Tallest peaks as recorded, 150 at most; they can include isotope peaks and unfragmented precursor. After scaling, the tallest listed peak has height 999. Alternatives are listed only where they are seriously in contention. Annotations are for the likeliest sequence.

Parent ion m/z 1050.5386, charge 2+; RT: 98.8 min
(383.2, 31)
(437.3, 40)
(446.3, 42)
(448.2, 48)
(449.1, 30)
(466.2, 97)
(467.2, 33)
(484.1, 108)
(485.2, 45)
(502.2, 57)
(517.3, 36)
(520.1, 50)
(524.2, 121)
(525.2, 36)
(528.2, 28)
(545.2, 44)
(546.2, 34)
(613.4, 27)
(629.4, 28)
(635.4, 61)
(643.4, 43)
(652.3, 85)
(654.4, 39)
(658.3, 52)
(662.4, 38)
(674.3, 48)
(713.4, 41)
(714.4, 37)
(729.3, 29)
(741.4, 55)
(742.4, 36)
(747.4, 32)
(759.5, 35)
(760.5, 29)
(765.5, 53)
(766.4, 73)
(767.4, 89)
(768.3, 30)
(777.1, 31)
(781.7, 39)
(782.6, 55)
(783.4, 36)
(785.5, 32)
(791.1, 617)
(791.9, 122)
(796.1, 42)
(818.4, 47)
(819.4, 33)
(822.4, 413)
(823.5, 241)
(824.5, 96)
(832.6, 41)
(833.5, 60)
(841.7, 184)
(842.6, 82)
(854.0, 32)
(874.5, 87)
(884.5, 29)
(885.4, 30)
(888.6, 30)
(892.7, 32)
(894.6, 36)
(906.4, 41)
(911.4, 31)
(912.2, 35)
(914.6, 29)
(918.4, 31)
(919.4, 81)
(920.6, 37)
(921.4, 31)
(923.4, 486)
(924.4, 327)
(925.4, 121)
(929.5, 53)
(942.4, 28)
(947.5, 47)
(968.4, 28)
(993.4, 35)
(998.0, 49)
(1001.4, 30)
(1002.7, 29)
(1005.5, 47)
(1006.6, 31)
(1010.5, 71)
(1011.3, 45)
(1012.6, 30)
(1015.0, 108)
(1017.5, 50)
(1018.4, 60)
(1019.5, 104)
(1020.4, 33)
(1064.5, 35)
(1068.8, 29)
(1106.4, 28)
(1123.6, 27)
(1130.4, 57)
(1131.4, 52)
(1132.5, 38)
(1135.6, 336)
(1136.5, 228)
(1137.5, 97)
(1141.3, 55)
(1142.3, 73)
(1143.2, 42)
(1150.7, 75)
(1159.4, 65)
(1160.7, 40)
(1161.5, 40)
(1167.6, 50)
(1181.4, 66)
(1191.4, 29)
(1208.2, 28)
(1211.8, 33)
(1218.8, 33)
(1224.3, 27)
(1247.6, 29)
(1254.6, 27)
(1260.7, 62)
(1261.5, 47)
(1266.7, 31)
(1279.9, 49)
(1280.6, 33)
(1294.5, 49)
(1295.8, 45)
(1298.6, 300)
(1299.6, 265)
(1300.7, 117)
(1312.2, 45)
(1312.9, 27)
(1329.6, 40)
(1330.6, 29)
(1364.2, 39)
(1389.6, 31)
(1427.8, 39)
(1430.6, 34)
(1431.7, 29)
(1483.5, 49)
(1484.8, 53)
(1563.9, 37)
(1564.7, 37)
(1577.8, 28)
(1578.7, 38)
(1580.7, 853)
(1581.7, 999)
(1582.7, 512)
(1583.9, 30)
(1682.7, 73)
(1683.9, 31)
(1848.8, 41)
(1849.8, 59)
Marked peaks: 437.3: y4 | 524.2: y5 +S | 652.3: y6 +Q | 765.5: y7 +L | 822.4: y8 +G | 923.4: y9 +T | 1135.6: y11 +VL | 1298.6: y12 +Y | 1580.7: y15 +PGQ | 791.1: y15^2 | 841.7: y16^2 +T | 520.1: b5 | 1848.8: b18 | 747.4: y7-H2O | 1018.4: y10-H2O | 1019.5: y10-NH3 | 502.2: b5-H2O | 1159.4: b11-H2O | 1430.6: b14-H2O | 525.2: y5+i | 823.5: y8+i | 924.4: y9+i | 1020.4: y10-NH3+i | 1136.5: y11+i | 1299.6: y12+i | 1431.7: b14-H2O+i | 1581.7: y15+i
Best hit: ESTTTPGQYVLTGLQSGQPK(+8.01) (prob. 0.99)
Theoretical neutral mass: 2099.0626 Da | Precursor error: +0.0 ppm | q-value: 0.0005 | Organism: Homo sapiens | Precursor neutral mass: 2099.063 Da

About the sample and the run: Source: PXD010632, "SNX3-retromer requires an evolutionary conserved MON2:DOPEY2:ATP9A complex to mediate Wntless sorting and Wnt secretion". The sample derives from Homo sapiens. SILAC-labelled (light/medium/heavy) RPE-1 cells lysed in NP40 buffer; GFP nanotrap immunoisolation; pooled beads eluted in LDS buffer; SDS-PAGE separation; LC-MS/MS on LTQ Orbitrap Velos. Proteolysis: trypsin. Measured on LTQ Orbitrap Velos (CID). Fragment m/z values are accurate only to about 0.5.